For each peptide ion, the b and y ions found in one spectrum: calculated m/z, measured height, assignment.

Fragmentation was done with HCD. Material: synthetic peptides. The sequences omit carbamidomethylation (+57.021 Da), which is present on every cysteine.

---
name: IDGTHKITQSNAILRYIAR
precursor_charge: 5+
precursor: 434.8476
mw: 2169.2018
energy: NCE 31
MZ: [175.119,229.118,246.156,326.674,339.706,359.240,396.248,433.740,452.790,469.269,488.309,497.769,498.275,522.303,524.246,541.285,545.330,549.662,588.846,595.348,598.307,652.341,652.875,686.380,703.399,759.941,823.989]
abundance: [220,80,60,20,50,30,1000,10,690,20,830,30,20,120,30,20,340,20,350,50,10,50,60,30,50,30,10]
annotation: ["y1","b2","y2","b6++","y5++","y3","y6++","b8++","y7++","y12+++","y8++","b9++","b14+++","y4","b5","b10++","y9++","y14+++","y10++","y15+++","b11++","b6","y11++","y18+++","y12++","y13++","y14++"]

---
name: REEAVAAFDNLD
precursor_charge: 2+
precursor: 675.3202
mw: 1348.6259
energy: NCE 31
MZ: [247.129,286.151,328.672,361.172,364.190,415.194,437.725,476.199,486.231,495.238,552.259,585.299,608.801,623.267,656.336,694.304,727.373,874.442,989.469,1103.512]
abundance: [200,20,90,30,140,50,40,20,80,40,50,430,430,20,560,20,1000,350,420,700]
annotation: ["y2","b2","b6++","y3","b7++","b3","b8++","y4","b4","b9++","b10++","b5","b11++","y5","b6","y6","b7","b8","b9","b10"]

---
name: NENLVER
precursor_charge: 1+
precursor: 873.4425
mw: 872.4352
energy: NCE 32
MZ: [175.119,244.093,304.162,358.136,471.220,516.314,570.288,630.357,699.331]
abundance: [1000,680,190,580,690,130,200,660,100]
annotation: ["y1","b2","y2","b3","b4","y4","b5","y5","b6"]

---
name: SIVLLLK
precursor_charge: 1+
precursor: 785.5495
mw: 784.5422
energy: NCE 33
MZ: [147.113,201.123,260.197,300.192,373.281,413.276,486.365,526.360,585.433]
abundance: [230,320,240,1000,270,940,240,260,140]
annotation: ["y1","b2","y2","b3","y3","b4","y4","b5","y5"]

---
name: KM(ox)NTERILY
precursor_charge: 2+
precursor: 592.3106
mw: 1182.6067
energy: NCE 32
MZ: [182.081,276.138,295.165,388.690,390.181,445.232,501.774,564.350,620.271,693.393,776.372,794.441,889.456,908.484,1055.519]
abundance: [160,80,110,240,10,190,350,130,20,160,40,240,40,1000,450]
annotation: ["y1","b2","y2","b6++","b3","b7++","b8++","y4","b5","y5","b6","y6","b7","y7","y8"]

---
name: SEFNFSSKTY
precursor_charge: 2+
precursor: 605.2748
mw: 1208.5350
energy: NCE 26
MZ: [182.081,217.082,283.129,364.150,411.224,423.703,464.214,478.193,497.237,498.256,514.738,561.759,585.288,625.262,712.294,732.356,799.326,846.399,927.421,993.468,1028.468]
abundance: [390,1000,330,200,120,10,30,170,320,200,60,10,730,180,40,580,30,620,100,770,280]
annotation: ["y1","b2","y2","b3","y3","y7++","b8++","b4","y8++","y4","b9++","y9++","y5","b5","b6","y6","b7","y7","b8","y8","b9"]

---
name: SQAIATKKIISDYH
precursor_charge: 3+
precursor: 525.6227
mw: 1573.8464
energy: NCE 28
MZ: [156.077,216.098,287.135,319.140,374.187,400.219,434.167,438.235,471.293,502.282,521.199,527.835,552.806,588.325,628.864,634.283,644.867,680.385,744.414,747.367,828.494,875.462,1003.557]
abundance: [300,680,280,330,10,30,20,30,50,40,140,20,70,270,90,130,270,1000,10,70,20,40,10]
annotation: ["y1","b2","b3","y2","y6++","b4","y3","y7++","b9++","y8++","y4","b10++","y9++","y10++","b12++","y5","y11++","y12++","y13++","y6","b8","y7","y8"]

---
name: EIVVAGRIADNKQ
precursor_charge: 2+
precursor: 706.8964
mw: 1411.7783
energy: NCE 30
MZ: [147.076,243.134,275.171,342.202,389.214,441.271,486.765,504.241,536.299,575.278,585.833,642.375,901.485,909.552,972.522,1024.579,1071.591,1138.621,1170.659,1266.716]
abundance: [1000,800,210,500,260,160,100,130,130,210,350,80,240,190,530,650,500,230,330,250]
annotation: ["y1","b2","y2","b3","y3","b4","y9++","y4","y10++","y5","y11++","y12++","y8","b9","y9","b10","y10","b11","y11","b12"]